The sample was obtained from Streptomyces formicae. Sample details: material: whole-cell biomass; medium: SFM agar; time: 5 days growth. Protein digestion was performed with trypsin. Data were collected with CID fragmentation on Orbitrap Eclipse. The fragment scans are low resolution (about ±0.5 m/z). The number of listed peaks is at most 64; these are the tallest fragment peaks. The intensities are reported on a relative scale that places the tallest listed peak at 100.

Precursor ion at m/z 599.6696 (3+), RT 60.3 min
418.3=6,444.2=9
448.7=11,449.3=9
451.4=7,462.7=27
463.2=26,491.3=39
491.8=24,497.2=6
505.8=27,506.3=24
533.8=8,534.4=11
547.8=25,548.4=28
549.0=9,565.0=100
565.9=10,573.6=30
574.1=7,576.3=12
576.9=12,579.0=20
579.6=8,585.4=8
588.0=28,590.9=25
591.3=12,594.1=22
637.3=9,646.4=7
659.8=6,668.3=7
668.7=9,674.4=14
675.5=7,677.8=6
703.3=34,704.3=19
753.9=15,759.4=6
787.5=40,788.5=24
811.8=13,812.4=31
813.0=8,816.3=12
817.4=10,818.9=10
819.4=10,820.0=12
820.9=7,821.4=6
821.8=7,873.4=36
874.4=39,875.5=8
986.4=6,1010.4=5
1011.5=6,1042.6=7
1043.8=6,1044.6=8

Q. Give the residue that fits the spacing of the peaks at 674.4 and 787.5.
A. The spacing comes out at 113.1. That corresponds to leucine or isoleucine (L/I), residue mass 113.1.

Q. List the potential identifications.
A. [TMTpro]-IAQGLHGLGTTPGDR (prob. 0.99)

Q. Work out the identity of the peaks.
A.
* 418.3 = b1
* 444.2 = y4
* 491.3 = b7²⁺
* 505.8 = y10²⁺
* 547.8 = b8²⁺
* 576.3 = b9²⁺
* 590.9 = y12²⁺
* 674.4 = b4
* 675.5 = b4 13C
* 703.3 = y7
* 704.3 = y7 13C
* 787.5 = b5
* 788.5 = b5 13C
* 812.4 = b14²⁺
* 873.4 = y9
* 1010.4 = y10

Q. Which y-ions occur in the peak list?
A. y4, y7, y9, y10 and y12.

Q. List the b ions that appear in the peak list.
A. b1, b4, b5, b7, b8, b9 and b14.

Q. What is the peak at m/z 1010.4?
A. You are looking at y10 at m/z 1010.4, which corresponds to the last 10 residues (HGLGTTPGDR), charge 1+.